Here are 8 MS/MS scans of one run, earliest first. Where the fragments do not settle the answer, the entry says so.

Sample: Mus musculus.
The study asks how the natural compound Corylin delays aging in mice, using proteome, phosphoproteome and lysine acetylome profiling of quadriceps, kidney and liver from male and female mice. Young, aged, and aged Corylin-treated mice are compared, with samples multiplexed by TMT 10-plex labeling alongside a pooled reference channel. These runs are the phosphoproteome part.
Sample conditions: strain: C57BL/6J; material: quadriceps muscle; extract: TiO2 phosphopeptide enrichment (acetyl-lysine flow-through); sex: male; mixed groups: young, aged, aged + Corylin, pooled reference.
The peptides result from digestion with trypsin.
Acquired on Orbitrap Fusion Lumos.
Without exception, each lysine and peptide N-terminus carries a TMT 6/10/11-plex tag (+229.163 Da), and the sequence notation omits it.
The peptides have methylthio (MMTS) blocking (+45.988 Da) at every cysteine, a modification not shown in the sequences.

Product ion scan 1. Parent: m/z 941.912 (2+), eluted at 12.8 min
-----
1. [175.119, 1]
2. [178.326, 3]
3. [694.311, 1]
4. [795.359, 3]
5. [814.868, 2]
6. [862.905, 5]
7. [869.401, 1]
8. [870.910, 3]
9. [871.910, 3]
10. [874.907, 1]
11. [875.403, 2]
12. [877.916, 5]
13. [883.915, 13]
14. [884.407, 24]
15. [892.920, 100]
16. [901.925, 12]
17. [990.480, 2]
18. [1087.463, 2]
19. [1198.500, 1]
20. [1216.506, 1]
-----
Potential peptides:
1. GGS[Phospho]REYETGGGSSSSR - 0.90
Protein: RNA-binding protein 15 (Rbm15, Q0VBL3)
Precursor neutral mass: 1881.809 Da
Labelled peaks:
- y1, 175.119
- y8, 694.311
- y9, 795.359
- precursor-H3PO4²⁺, 892.920
- b7-H3PO4, 990.480
- y11, 1087.463
- y12-H2O, 1198.500
- y12, 1216.506

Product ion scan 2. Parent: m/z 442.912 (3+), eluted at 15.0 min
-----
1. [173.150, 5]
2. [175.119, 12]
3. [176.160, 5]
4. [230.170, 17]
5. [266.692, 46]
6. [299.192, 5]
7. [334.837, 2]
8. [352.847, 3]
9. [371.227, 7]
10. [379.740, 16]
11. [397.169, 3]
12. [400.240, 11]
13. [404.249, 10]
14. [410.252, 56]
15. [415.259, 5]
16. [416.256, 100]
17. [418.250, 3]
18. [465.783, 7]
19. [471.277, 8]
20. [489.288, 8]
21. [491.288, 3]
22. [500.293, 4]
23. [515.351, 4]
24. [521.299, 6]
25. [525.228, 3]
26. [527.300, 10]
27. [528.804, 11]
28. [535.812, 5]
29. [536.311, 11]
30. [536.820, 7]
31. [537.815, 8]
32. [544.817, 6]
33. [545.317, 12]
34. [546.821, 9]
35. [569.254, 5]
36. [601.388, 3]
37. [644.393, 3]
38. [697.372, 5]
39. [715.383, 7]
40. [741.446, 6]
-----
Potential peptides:
1. S[Phospho]TAPEKR - 0.98
Protein: Transcription elongation factor, mitochondrial (Tefm, Q5SSK3)
Precursor neutral mass: 1325.714 Da
Labelled peaks:
- y1, 175.119
- whole tag, 230.170
- y2²⁺, 266.692
- y4-NH3²⁺, 371.227
- y4²⁺, 379.740
- b1, 397.169
- b2-H3PO4, 400.240
- precursor-H3PO4³⁺, 410.252
- y5²⁺, 415.259
- y6²⁺, 465.783
- b3-H3PO4, 471.277
- y2-NH3, 515.351
- b3, 569.254
- y3-NH3, 644.393
- b5-H3PO4, 697.372
- y4-NH3, 741.446

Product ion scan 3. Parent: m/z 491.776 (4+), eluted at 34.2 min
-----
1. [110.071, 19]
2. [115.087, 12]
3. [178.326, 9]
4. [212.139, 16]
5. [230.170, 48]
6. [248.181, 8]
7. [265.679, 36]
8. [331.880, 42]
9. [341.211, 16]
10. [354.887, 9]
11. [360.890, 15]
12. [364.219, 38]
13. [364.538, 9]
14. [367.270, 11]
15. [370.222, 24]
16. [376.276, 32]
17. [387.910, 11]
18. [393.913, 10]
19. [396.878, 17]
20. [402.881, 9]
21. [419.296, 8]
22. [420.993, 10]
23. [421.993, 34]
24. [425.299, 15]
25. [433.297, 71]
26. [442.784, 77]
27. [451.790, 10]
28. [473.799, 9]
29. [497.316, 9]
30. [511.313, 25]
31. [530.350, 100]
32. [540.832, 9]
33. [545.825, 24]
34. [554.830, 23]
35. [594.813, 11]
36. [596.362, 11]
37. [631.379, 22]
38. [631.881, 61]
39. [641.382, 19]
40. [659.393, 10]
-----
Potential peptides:
1. KLS[Phospho]DHSVEPGK - 0.98
Protein: Titin (Ttn, A2ASS6)
Precursor neutral mass: 1963.075 Da
Labelled peaks:
- imm(H), 110.071
- whole tag, 230.170
- y3²⁺, 265.679
- y1, 376.276
- b6³⁺, 402.881
- y2, 433.297
- b4-H3PO4²⁺, 442.784
- b5-H3PO4²⁺, 511.313
- y3, 530.350
- b6-H3PO4²⁺, 554.830
- b6-H2O²⁺, 594.813
- y4-H2O, 641.382
- y4, 659.393

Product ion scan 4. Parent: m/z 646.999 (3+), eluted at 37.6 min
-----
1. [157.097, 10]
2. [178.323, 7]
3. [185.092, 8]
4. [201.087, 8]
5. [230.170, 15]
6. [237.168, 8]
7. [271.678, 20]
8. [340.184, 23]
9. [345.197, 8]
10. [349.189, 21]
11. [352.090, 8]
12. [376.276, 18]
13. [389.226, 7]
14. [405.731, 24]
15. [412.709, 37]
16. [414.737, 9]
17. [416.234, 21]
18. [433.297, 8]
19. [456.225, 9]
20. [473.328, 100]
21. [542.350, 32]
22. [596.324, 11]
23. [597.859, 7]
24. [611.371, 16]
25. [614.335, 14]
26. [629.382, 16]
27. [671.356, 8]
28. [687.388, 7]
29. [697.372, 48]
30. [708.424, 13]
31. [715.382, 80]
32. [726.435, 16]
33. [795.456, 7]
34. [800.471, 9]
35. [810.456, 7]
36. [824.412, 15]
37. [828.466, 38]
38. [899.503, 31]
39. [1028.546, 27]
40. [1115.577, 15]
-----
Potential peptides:
1. DAPTTLAESPSS[Phospho]PK - 0.98
Protein: Nascent polypeptide-associated complex subunit alpha, muscle-specific form (Naca, P70670)
Precursor neutral mass: 1937.975 Da
Labelled peaks:
- internal SP-CO, 157.097
- internal SP, 185.092
- internal AE, 201.087
- whole tag, 230.170
- y2²⁺, 237.168
- y3-H3PO4²⁺, 271.678
- b1, 345.197
- internal PSS[Phospho], 352.090
- y1, 376.276
- y5²⁺, 412.709
- b2, 416.234
- y6²⁺, 456.225
- y2, 473.328
- y3-H3PO4, 542.350
- b4-H2O, 596.324
- b4, 614.335
- y4-H3PO4, 629.382
- a5, 687.388
- b5-H2O, 697.372
- b5, 715.382
- y5-H3PO4, 726.435
- a6, 800.471
- b6-H2O, 810.456
- y5, 824.412
- b6, 828.466
- b7, 899.503
- b8, 1028.546
- b9, 1115.577

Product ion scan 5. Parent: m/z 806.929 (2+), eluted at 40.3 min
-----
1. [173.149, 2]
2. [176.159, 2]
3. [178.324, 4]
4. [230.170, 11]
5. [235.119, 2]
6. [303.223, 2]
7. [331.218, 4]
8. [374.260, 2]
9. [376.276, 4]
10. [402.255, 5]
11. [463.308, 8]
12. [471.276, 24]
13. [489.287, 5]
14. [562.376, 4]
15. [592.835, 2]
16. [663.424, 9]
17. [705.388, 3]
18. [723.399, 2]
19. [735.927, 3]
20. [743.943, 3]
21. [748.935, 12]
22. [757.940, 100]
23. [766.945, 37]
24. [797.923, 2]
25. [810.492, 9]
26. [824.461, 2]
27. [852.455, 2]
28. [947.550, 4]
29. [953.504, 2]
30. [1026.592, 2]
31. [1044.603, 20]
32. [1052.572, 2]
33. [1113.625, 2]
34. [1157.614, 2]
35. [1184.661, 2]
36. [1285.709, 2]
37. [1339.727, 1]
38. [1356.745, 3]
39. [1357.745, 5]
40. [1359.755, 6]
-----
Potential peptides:
1. TAS[Phospho]PHFTVSK - 0.99
Protein: Titin (Ttn, A2ASS6)
Precursor neutral mass: 1611.843 Da
Labelled peaks:
- whole tag, 230.170
- internal PH, 235.119
- a1, 303.223
- b1, 331.218
- a2, 374.260
- y1, 376.276
- b2, 402.255
- y2, 463.308
- b3-H3PO4, 471.276
- y3, 562.376
- y9-H3PO4²⁺, 592.835
- y4, 663.424
- b5-H3PO4, 705.388
- precursor-H3PO4²⁺, 757.940
- precursor-H2O²⁺, 797.923
- y5, 810.492
- b6-H3PO4, 852.455
- y6, 947.550
- b7-H3PO4, 953.504
- y7-H2O, 1026.592
- y7, 1044.603
- b8-H3PO4, 1052.572
- y8-H3PO4, 1113.625
- y9-H3PO4, 1184.661

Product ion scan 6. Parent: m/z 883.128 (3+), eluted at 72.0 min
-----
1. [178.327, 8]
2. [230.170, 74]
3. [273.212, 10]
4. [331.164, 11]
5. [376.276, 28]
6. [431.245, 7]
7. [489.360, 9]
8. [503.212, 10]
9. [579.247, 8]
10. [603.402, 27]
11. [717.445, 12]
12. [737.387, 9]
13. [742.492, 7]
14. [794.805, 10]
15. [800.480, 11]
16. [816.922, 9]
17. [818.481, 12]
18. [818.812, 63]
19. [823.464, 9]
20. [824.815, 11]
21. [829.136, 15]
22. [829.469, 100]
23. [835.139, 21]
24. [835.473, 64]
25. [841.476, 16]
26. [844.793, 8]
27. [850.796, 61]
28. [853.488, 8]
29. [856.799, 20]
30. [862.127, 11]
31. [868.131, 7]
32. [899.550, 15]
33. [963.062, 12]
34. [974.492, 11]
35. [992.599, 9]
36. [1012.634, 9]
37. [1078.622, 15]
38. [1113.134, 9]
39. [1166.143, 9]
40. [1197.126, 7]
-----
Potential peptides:
1. CAELEEELKT[Phospho]VTNNLK - 0.70
2. CAELEEELKTVT[Phospho]NNLK - 0.20
Positional isomers that this scan does not fully resolve.
Protein: Tropomyosin alpha-1 chain (Tpm1, P58771)
Precursor neutral mass: 2646.362 Da
Labelled peaks for the leading candidate:
- whole tag, 230.170
- y1, 376.276
- y2, 489.360
- b3, 579.247
- y3, 603.402
- y4, 717.445
- y5-H2O, 800.480
- b10-H3PO4²⁺, 816.922
- y6-H2O, 899.550

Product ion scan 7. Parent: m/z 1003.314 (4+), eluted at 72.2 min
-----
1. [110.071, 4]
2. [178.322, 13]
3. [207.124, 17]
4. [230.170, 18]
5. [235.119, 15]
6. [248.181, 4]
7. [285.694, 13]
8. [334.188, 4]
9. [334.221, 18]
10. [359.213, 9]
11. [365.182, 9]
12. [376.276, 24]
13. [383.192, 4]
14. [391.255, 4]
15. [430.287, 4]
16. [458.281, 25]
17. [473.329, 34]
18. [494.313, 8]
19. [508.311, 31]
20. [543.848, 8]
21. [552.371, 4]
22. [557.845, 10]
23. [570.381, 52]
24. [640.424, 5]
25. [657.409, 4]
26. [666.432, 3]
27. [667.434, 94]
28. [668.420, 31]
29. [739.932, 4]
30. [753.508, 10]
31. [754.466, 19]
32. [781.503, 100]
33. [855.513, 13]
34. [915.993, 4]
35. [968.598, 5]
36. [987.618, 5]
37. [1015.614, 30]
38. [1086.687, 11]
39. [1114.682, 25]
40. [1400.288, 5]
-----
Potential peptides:
1. EVPLLPHVPPTS[Phospho]PPKSPVSDTLSGALTSPPPK - 0.65
2. EVPLLPHVPPT[Phospho]SPPKSPVSDTLSGALTSPPPK - 0.10
3. EVPLLPHVPPTSPPKS[Phospho]PVSDTLSGALTSPPPK - 0.05
4. anything else - 0.20
Positional isomers that this scan does not fully resolve.
Protein: Nascent polypeptide-associated complex subunit alpha, muscle-specific form (Naca, P70670)
Precursor neutral mass: 4009.227 Da
Labelled peaks for the leading candidate:
- imm(H), 110.071
- internal PH-CO, 207.124
- whole tag, 230.170
- internal PH, 235.119
- y3²⁺, 285.694
- internal PHV, 334.188
- y4²⁺, 334.221
- b1, 359.213
- y1, 376.276
- internal TSPP, 383.192
- a2, 430.287
- b2, 458.281
- y2, 473.329
- b7²⁺, 508.311
- y3-H2O, 552.371
- b8²⁺, 557.845
- y3, 570.381
- a4, 640.424
- internal PLLPHV, 657.409
- y4, 667.434
- b4, 668.420
- b12-H3PO4²⁺, 739.932
- a5, 753.508
- y5, 754.466
- b5, 781.503
- y6, 855.513
- y7, 968.598
- a7, 987.618
- b7, 1015.614
- a8, 1086.687
- b8, 1114.682

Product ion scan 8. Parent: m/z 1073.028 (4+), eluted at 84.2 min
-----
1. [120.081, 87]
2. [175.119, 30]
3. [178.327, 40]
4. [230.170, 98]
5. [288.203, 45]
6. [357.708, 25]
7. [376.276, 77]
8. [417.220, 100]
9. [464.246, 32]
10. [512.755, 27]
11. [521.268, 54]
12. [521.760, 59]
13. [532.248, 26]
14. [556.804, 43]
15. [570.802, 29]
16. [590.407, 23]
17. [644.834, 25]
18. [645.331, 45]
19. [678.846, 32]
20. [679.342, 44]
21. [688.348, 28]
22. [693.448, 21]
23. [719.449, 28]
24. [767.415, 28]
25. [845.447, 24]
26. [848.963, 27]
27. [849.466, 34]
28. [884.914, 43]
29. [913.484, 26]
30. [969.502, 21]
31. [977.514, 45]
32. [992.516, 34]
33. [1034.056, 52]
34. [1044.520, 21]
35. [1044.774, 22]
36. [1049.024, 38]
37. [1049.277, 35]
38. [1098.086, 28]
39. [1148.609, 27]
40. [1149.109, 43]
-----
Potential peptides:
1. RAGAEGSS[Phospho]NVFSMFDQTQIQEFKEAFTVIDQNR - 0.60
2. RAGAEGS[Phospho]SNVFSMFDQTQIQEFKEAFTVIDQNR - 0.40
Positional isomers that this scan does not fully resolve.
Protein: Myosin regulatory light chain 11 (Myl11, P97457)
Precursor neutral mass: 4288.083 Da
Labelled peaks for the leading candidate:
- imm(F), 120.081
- y1, 175.119
- whole tag, 230.170
- b5²⁺, 357.708
- y3, 417.220
- b8-H3PO4²⁺, 464.246
- b9-H3PO4²⁺, 521.268
- y4, 532.248
- b10-H3PO4²⁺, 570.802
- y5, 645.331
- y7, 845.447
- y12²⁺, 848.963
- y12²⁺ M+1, 849.466
- y13²⁺, 913.484
- y14²⁺, 977.514
- y8, 992.516
- y15²⁺, 1034.056
- y16²⁺, 1098.086
- y17²⁺, 1148.609
- y17²⁺ M+1, 1149.109